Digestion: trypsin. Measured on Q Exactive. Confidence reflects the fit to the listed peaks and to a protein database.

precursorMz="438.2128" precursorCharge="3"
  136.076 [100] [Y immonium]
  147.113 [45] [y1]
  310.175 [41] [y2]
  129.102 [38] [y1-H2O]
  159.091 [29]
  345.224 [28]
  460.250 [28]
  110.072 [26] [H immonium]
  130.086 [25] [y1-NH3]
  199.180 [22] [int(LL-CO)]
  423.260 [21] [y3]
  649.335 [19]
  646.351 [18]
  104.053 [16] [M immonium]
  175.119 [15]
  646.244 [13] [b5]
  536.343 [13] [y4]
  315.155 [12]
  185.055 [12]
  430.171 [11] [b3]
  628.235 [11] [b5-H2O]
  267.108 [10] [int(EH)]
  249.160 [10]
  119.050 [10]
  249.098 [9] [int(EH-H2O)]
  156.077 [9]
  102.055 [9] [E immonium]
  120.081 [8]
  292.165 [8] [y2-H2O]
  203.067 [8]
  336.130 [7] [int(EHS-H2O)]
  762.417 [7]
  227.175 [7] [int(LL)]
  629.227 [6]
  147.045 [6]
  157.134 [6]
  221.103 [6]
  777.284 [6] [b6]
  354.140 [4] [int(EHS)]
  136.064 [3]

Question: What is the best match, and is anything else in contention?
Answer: YEHSEMLLYK (very high, 99%)

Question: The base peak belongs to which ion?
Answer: m/z: 136.076 | Ion: Y immonium | Description: the immonium ion of tyrosine

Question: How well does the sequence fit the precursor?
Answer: Theoretical m/z 438.2129; mass error -0.3 ppm.

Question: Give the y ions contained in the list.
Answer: y1, y2, y3 and y4.